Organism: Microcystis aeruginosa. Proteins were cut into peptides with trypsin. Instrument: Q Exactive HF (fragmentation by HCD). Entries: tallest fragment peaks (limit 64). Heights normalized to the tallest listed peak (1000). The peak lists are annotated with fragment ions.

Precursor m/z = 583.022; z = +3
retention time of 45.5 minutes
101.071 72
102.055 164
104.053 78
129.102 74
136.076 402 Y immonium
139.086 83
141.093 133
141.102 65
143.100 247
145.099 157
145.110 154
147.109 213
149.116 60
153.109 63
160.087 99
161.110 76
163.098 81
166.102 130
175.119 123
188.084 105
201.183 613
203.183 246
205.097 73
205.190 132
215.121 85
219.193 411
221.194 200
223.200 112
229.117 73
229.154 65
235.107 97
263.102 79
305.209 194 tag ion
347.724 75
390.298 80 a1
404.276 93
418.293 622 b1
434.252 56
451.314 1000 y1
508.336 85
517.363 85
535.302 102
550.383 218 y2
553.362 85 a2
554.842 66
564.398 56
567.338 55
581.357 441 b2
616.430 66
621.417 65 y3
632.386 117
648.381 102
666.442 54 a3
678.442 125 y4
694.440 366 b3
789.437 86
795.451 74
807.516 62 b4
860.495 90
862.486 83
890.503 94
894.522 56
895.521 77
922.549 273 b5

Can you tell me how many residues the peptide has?
Residues: 10.

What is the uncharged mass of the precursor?
M = (m/z − 1.00728) × 3 = 1746.044 Da.

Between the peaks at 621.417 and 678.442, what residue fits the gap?
The distance between the peaks is 57.025, which fits the residue mass of glycine (G), 57.021.

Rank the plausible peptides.
[+304.2054]-LYLLDFGAVK[+304.2054] (very strong)

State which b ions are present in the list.
b1, b2, b3, b4 and b5.